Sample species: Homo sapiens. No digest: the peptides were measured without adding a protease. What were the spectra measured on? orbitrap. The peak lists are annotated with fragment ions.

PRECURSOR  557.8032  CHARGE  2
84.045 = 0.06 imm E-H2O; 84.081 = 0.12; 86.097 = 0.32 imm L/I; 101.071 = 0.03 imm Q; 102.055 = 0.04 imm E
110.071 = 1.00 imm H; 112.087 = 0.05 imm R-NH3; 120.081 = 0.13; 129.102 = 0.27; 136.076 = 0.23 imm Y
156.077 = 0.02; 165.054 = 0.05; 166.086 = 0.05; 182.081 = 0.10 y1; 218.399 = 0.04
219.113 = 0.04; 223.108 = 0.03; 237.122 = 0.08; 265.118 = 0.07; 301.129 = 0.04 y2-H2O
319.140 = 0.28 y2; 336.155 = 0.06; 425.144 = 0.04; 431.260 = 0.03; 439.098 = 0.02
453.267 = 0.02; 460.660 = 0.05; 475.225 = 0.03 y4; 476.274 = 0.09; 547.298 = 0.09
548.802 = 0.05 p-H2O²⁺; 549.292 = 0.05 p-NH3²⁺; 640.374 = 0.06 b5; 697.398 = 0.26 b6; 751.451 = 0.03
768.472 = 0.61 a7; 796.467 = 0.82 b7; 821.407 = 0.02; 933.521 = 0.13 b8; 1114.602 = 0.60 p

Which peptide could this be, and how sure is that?
RQILEGVHY
ID confidence: very high, 99%